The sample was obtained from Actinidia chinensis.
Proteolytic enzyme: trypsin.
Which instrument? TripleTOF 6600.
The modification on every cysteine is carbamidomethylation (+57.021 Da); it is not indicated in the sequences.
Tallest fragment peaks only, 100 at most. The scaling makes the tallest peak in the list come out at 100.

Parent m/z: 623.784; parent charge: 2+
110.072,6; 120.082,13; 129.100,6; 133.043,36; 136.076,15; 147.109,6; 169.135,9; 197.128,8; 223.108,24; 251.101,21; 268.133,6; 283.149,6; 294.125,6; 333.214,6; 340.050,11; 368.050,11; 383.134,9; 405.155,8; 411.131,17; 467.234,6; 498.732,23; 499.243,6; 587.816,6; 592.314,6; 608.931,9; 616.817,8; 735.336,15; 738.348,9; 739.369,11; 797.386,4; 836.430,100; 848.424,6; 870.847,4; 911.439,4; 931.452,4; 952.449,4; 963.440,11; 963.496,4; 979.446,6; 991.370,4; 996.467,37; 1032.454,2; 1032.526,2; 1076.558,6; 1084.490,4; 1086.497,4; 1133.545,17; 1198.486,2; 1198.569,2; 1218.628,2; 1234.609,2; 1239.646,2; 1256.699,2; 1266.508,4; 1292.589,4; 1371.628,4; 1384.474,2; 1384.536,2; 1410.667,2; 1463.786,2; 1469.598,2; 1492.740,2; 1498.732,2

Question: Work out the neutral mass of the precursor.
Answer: 1245.553 Da = 2 × (m/z − 1.00728).

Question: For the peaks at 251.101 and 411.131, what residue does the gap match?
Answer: The spacing of 160.030 matches cysteine (C) with carbamidomethylation, whose residue mass is 160.031.

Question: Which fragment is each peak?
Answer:
333.214,y3+
592.314,y5+
739.369,y6+
836.430,y7+
996.467,y8+
498.732,y8++
251.101,b2+
411.131,b3+
979.446,y8-NH3+
223.108,a2+
383.134,a3+
405.155,int(CPF)
120.082,immonium F
133.043,immonium C(cam)
136.076,immonium Y

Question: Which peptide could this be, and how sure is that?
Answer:
* SYCPFCVSVK [0.99]

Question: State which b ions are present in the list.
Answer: b2 and b3.

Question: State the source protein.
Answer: Glutaredoxin like (CEY00_Acc30614, A0A2R6P9A8), residues 21 to 30; it is shared, with other genes numbering 1.

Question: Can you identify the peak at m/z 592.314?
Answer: You are looking at y5+ at m/z 592.314, which corresponds to the last 5 residues (CVSVK), charge 1+.